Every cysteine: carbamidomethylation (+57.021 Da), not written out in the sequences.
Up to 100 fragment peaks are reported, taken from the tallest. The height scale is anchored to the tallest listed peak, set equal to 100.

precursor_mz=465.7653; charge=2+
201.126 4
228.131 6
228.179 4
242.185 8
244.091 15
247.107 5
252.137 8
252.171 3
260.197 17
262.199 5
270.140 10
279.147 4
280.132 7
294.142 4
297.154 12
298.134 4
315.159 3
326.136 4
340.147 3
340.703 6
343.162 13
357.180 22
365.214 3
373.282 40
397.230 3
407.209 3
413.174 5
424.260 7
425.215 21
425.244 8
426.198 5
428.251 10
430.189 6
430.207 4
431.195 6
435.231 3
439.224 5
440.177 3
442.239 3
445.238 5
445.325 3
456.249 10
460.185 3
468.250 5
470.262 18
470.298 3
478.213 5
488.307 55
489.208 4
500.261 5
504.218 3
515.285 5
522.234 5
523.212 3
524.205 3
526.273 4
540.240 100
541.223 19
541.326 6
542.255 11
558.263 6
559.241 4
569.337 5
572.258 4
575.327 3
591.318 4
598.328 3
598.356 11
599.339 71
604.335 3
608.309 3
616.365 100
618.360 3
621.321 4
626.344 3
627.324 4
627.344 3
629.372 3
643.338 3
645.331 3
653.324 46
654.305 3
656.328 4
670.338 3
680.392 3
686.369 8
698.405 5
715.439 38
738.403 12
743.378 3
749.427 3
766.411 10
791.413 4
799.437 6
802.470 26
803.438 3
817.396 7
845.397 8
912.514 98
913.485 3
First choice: QSVQDLLK (prob. 0.99)
Mass error: -2.3 ppm | Cleavages seen: 6 of 7 | From protein: Phosphonates-binding protein (CCNA_00367, A0A0H3C4D8) | Protein positions: 134-141 | Protein's organism: Caulobacter vibrioides | Neutral mass: 929.516 Da | Order not fixed by the main ion series: L7-K8
Annotated peaks: y2-H2O = 242.185 | y2 = 260.197 | b3-H2O = 297.154 | b3-NH3 = 298.134 | internal-VQD = 343.162 | internal-QDL = 357.180 | y3 = 373.282 | b4-H2O = 425.215 | b4-NH3 = 426.198 | internal-VQDL = 456.249 | internal-QDLL = 470.262 | y4-H2O = 470.298 | y4 = 488.307 | b5-H2O = 540.240 | b5-NH3 = 541.223 | b5 = 558.263 | y5-H2O = 598.356 | y5-NH3 = 599.339 | y5 = 616.365 | b6-H2O = 653.324 | b6-NH3 = 654.305 | y6-NH3 = 698.405 | y6 = 715.439 | b7-H2O = 766.411 | y7 = 802.470

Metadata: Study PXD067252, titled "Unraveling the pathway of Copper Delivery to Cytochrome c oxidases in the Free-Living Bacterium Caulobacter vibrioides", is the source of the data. Species of origin: Caulobacter vibrioides NA1000. Sample conditions: strain: NA1000; material: whole cells. The digest was prepared with trypsin. The measurements were made on timsTOF Pro.